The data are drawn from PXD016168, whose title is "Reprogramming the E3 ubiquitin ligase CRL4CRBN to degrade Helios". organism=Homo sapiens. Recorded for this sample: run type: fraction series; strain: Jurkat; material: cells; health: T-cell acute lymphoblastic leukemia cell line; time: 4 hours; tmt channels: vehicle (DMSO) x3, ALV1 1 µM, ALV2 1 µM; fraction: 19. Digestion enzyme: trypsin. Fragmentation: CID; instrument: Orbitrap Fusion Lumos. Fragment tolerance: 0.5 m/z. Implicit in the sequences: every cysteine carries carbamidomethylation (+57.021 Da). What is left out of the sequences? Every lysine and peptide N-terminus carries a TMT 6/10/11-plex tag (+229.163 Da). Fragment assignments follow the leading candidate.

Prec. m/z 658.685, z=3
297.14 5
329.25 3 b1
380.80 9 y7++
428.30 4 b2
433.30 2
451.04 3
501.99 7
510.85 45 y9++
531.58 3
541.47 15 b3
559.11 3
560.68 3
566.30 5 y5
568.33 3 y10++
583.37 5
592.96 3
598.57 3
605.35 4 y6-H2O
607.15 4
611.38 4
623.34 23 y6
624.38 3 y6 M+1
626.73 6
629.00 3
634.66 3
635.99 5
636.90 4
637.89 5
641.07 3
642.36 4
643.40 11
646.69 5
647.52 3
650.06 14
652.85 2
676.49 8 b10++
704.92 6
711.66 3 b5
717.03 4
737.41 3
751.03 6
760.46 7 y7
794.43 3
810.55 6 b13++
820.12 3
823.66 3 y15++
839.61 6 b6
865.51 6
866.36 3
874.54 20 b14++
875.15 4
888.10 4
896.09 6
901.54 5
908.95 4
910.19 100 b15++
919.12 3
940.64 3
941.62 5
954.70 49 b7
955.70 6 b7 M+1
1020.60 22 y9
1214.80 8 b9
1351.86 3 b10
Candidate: VVILGQDPYHGPNQAH (99%)
PTMs: only the fixed ones
Molecular formula: C86[13C]4H137N24[15N]O25
Explained intensity: 66%
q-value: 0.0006
Protein's organism: Homo sapiens
Neutral mass: 1973.033 Da